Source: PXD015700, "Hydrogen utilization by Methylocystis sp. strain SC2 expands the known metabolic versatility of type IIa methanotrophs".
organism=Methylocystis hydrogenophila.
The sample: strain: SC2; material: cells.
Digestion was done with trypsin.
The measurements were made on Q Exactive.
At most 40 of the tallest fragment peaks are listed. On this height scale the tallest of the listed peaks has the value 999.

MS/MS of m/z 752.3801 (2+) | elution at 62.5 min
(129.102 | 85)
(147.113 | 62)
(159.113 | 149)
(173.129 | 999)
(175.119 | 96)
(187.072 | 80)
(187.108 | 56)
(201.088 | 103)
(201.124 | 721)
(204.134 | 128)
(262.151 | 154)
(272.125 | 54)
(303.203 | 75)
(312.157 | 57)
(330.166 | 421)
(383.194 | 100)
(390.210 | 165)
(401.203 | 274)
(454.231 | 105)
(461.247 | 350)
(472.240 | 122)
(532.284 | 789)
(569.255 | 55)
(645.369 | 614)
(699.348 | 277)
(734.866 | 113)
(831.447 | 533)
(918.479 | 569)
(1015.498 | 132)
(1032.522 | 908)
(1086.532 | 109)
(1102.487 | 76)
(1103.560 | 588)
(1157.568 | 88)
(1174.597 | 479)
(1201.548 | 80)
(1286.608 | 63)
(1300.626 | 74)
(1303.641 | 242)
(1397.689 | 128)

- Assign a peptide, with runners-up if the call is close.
  SLEAANSWIAAQSR
Match probability: 0.99
Other possibilities: none close

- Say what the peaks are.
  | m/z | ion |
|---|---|
| 175.119 | y1 |
| 262.151 | y2 |
| 390.210 | y3 |
| 461.247 | y4 |
| 532.284 | y5 |
| 645.369 | y6 |
| 831.447 | y7 |
| 918.479 | y8 |
| 1032.522 | y9 |
| 1103.560 | y10 |
| 1174.597 | y11 |
| 1303.641 | y12 |
| 201.124 | b2 |
| 330.166 | b3 |
| 401.203 | b4 |
| 472.240 | b5 |
| 1015.498 | y9-17 |
| 1086.532 | y10-17 |
| 1157.568 | y11-17 |
| 1286.608 | y12-17 |
| 312.157 | b3-18 |
| 383.194 | b4-18 |
| 454.231 | b5-18 |
| 569.255 | b6-17 |
| 173.129 | a2 |
| 201.088 | internal EA |
| 272.125 | internal EAA |